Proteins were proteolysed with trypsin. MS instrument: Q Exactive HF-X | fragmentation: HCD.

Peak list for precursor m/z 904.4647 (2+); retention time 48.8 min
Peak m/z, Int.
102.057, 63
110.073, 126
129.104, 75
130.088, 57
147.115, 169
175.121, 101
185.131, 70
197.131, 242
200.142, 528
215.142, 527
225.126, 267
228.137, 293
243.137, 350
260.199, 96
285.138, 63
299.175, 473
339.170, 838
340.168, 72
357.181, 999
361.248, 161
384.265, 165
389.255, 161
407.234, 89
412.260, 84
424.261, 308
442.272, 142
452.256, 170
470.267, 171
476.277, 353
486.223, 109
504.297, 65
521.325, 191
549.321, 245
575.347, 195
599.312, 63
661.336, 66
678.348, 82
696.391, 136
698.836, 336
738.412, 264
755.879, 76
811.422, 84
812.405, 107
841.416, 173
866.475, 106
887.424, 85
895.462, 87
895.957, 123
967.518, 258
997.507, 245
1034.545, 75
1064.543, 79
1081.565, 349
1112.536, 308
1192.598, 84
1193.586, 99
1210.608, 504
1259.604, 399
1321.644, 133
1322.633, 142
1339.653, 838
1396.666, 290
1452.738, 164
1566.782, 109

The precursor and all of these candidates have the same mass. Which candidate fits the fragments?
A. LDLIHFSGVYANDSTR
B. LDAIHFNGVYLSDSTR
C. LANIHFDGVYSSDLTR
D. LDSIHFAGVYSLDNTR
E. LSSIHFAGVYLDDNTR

(C)
Matched b and y ions by option: 1 for A, 6 for B, 17 for C, 2 for D and 1 for E.

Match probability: 99%
Fragment assignments:
110.073: H immonium
175.121: y(1)
185.131: b(2)
299.175: b(3)
384.265: a(4)
389.255: y(3)
412.260: b(4)
521.325: a(5)
549.321: b(5)
678.348: y(6)
696.391: b(6)
698.836: y(12)++
811.422: b(7)
812.405: y(14)++
841.416: y(7)
895.462: parent-H2O++
895.957: parent-NH3++
967.518: b(9)
997.507: y(9)
1112.536: y(10)
1259.604: y(11)
1396.666: y(12)